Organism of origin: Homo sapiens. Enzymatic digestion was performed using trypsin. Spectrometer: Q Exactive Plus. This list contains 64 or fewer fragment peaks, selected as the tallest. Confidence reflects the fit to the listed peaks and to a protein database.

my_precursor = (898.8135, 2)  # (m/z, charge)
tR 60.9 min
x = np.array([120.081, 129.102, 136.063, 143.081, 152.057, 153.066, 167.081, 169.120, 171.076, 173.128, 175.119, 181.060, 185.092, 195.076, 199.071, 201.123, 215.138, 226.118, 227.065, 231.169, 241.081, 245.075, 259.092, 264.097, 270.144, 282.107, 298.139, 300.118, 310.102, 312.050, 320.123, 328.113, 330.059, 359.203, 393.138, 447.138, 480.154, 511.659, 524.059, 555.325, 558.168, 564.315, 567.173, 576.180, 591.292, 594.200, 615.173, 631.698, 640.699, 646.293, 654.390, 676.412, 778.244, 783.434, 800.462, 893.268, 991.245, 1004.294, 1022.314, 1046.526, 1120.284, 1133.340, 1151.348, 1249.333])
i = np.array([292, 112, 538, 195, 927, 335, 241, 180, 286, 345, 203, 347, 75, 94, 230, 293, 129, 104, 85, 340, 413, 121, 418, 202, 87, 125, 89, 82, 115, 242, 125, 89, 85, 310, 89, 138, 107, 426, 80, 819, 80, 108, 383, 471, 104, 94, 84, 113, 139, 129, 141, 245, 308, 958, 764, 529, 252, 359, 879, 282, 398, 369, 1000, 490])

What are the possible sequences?
FGDC(+57.02)GGS(+79.97)DDEEESTVI (98%)

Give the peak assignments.
  120.081 immonium F
  231.169 y2
  320.123 b3
  480.154 b4
  576.180 b6-H2O
  594.200 b6
  778.244 b8-H3PO4
  893.268 b9-H3PO4
  991.245 b9
  1022.314 b10-H3PO4
  1120.284 b10
  1151.348 b11-H3PO4
  1249.333 b11

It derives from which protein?
Deoxynucleotidyltransferase terminal-interacting protein 2 (DNTTIP2, Q5QJE6), residues 391 to 406.

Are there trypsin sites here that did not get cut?
The peptide contains none.

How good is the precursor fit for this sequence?
The theoretical value, m/z 898.8139, yields a relative error of -0.4 ppm.